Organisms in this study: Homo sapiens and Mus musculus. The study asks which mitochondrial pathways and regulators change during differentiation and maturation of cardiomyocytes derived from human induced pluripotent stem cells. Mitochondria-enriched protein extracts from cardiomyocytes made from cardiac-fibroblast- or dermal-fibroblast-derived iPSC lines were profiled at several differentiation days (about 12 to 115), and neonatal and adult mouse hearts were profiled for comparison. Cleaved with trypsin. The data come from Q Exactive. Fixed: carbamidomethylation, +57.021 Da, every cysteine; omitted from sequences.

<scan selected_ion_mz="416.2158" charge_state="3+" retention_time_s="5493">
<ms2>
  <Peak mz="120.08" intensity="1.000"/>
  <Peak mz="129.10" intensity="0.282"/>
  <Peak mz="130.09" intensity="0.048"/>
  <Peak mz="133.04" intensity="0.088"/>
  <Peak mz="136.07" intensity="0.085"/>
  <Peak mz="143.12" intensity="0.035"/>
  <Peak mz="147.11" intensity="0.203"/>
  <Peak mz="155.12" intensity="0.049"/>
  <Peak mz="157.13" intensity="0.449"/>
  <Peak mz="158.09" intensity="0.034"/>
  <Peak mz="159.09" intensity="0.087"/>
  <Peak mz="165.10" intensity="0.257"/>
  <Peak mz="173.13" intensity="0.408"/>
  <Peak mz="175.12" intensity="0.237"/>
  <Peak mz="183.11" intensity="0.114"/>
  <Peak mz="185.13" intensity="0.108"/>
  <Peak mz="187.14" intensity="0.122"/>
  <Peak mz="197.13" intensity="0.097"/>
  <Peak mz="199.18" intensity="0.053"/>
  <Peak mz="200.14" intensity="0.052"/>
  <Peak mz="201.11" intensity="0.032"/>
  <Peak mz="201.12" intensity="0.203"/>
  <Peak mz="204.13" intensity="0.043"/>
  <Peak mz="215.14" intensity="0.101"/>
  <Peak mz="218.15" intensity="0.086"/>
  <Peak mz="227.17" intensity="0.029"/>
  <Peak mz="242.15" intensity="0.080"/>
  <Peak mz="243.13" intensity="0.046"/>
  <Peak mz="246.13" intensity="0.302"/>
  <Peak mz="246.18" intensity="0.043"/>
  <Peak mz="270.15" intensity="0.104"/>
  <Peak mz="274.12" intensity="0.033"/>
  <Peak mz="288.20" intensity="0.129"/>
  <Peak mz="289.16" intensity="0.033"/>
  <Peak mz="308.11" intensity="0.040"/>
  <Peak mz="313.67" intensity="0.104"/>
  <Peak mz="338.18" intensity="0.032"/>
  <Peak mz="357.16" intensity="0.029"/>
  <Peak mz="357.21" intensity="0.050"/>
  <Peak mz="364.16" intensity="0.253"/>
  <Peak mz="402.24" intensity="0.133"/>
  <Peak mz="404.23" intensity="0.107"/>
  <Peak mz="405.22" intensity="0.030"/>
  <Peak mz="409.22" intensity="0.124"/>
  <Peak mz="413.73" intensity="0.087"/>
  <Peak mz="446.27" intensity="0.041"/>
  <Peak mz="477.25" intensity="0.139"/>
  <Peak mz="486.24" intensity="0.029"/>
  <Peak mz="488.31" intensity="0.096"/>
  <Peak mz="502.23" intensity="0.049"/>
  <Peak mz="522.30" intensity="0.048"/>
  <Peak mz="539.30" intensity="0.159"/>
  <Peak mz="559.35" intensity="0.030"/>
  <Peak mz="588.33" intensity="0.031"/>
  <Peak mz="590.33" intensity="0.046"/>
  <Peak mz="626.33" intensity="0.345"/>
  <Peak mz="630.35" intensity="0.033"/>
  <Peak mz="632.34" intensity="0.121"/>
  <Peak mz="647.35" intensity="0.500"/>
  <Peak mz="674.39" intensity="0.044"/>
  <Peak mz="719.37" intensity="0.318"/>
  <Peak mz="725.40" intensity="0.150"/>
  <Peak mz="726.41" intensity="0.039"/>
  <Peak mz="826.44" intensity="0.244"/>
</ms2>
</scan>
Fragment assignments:
* 175.12 = y1
* 289.16 = y2
* 402.24 = y3
* 539.30 = y4
* 270.15 = y4++
* 626.33 = y5
* 313.67 = y5++
* 725.40 = y6
* 826.44 = y7
* 413.73 = y7++
* 308.11 = b2
* 158.09 = y1-NH3
* 338.18 = int. SHL
* 120.08 = F immonium
* 133.04 = C(cam) immonium
Candidates, best first:
* FCITVSHLNR: 99%
Modified residues: only the fixed ones; Molecular formula: C54H87N17O15S; Calculated monoisotopic mass: 1245.6288 Da; Error: -2.6 ppm; Cleavages seen: 8 of 9; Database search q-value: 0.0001; Measured neutral mass: 1245.626 Da; Residues the ladder does not order: F1-C2